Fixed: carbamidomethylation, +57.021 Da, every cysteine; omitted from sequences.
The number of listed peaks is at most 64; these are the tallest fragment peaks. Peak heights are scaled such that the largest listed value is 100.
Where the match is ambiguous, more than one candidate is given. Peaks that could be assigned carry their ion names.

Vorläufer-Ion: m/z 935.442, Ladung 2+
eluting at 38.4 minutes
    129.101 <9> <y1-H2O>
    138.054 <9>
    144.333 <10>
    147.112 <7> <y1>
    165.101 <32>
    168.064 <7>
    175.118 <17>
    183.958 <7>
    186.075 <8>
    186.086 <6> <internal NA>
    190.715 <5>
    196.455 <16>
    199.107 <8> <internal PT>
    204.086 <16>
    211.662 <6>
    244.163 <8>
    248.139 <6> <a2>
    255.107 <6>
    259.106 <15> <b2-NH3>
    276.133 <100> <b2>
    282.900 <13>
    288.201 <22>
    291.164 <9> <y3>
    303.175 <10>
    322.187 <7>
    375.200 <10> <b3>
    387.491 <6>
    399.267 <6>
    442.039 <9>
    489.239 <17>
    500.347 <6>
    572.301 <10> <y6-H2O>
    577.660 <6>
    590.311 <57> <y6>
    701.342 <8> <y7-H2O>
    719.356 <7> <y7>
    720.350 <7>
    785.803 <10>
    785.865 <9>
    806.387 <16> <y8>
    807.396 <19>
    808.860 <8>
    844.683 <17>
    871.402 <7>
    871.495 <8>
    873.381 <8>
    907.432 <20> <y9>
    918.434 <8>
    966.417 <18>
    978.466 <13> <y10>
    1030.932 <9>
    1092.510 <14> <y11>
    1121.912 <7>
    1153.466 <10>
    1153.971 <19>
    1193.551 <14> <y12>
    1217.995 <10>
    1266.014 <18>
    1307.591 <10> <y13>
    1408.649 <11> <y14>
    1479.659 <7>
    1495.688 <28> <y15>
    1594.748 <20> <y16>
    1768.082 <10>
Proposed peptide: FQVSTNTNATSEPTTGSK
Estimated probability: 0.99
Modifications: none; Molecular formula: C77H124N22O32; Calculated monoisotopic mass: 1868.8752 Da; Matched intensity: 46%; Backbone bonds with an ion: 13 of 17; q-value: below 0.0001; Source protein: non-specific serine/threonine protein kinase (LOC115587370, A0A671Y7C9); Taxon: Sparus aurata; Measured neutral mass: 1868.869 Da; Order taken from the database: F1-Q2, P13-T15, G16-S17

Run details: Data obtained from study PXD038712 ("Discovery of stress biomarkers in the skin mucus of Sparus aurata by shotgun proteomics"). The specimen is from Sparus aurata. Proteins were proteolysed with trypsin. Spectra were acquired on Q Exactive.